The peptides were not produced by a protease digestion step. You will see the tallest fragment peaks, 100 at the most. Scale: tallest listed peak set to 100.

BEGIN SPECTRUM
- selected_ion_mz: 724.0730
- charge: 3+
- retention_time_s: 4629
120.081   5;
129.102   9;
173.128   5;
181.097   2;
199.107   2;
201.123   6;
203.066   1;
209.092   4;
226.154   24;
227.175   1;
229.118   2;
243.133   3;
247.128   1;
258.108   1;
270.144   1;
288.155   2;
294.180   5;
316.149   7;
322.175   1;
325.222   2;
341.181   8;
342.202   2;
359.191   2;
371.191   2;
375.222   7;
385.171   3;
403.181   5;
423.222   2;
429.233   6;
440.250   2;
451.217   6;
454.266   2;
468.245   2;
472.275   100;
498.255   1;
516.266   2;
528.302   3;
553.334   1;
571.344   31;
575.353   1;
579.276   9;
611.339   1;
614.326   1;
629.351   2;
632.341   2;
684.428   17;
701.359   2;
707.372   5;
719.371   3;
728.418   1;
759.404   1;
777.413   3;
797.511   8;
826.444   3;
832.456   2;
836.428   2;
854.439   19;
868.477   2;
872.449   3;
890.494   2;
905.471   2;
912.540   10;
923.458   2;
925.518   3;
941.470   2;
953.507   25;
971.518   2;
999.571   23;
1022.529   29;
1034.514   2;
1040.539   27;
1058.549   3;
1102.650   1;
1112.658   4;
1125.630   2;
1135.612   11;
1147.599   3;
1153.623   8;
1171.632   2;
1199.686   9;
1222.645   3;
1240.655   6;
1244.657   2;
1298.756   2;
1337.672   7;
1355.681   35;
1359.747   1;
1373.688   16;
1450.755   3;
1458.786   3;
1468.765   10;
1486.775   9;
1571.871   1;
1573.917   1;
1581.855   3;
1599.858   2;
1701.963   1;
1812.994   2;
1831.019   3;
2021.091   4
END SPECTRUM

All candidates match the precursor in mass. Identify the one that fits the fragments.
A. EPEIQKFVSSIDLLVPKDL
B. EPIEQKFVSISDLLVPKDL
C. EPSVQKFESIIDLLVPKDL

Select B (EPIEQKFVSISDLLVPKDL). Ion types: b and y; matched: 18 for A, 21 for B and 10 for C.

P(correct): 0.99
Fragment assignments: 247.13 [y2], 375.22 [y3], 472.28 [y4], 571.34 [y5], 684.43 [y6], 797.51 [y7], 912.54 [y8], 999.57 [y9], 1112.66 [y10], 1199.69 [y11], 1298.76 [y12], 1573.92 [y14], 1701.96 [y15], 1831.02 [y16], 872.45 [b7], 971.52 [b8], 1058.55 [b9], 1171.63 [b10], 1373.69 [b12], 1486.78 [b13], 1599.86 [b14], 229.12 [y2-18], 454.27 [y4-18], 553.33 [y5-18], 1812.99 [y16-18], 209.09 [b2-18], 322.18 [b3-18], 451.22 [b4-18], 579.28 [b5-18], 707.37 [b6-18], 854.44 [b7-18], 953.51 [b8-18], 1040.54 [b9-18], 1153.62 [b10-18], 1240.66 [b11-18], 1355.68 [b12-18], 1468.77 [b13-18], 1581.86 [b14-18], 2021.09 [b18-18], 199.11 [a2], 1458.79 [a13], 1571.87 [a14], 173.13 [internal SI-28], 201.12 [internal SI], 203.07 [internal SD], 226.15 [internal PK], 227.18 [internal LL], 243.13 [internal IE], 258.11 [internal EQ], 270.14 [internal SIS-18], 288.16 [internal SIS], 316.15 [internal ISD], 325.22 [internal VPK], 341.18 [internal PKD], 342.20 [internal DLL], 371.19 [internal IEQ], 403.18 [internal SISD], 429.23 [internal ISDL], 440.25 [internal VPKD], 468.25 [internal PIEQ], 120.08 [imm F]